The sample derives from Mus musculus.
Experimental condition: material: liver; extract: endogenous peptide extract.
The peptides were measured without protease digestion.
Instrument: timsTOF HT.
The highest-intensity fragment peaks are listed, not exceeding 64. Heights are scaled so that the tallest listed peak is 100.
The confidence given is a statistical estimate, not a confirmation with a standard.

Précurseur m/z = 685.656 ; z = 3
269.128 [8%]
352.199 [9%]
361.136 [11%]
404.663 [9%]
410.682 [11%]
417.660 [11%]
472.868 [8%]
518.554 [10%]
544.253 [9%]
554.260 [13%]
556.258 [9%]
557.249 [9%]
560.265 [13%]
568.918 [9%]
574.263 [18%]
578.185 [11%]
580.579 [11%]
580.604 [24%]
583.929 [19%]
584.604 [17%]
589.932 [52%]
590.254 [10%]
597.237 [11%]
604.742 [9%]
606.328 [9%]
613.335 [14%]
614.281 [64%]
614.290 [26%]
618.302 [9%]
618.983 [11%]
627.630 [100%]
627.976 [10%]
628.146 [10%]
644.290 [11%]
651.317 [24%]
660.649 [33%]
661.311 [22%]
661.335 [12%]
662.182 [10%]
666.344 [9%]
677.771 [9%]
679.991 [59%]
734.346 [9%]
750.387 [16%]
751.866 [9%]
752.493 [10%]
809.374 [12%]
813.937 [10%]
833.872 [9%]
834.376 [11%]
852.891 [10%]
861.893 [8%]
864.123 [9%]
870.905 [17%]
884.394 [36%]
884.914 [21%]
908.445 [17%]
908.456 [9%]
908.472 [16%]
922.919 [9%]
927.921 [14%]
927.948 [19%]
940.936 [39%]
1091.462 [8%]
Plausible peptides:
#1 TIHSDHEGGNVSAHTSHLVG (confidence 90%)
Elemental formula: C85H131N29O31 | Monoisotopic mass: 2053.9566 Da | Backbone bonds with an ion: 9 of 19 | Measured neutral mass: 2053.946 Da | Order taken from the database: T1-I2, S4-D5, H6-E7, G8-V11, S12-A13, T15-H17, V19-G20
Explained peaks:
614.281,y18(3+)
679.991,precursor-NH3(3+)
940.936,b18(2+)
884.394,b17(2+)
574.263,b11(2+)
750.387,y7
613.335,y6
554.260,b5
410.682,b7(2+)
644.290,b13-H2O(2+)
618.302,y13(2+)
908.456,y9
352.199,b3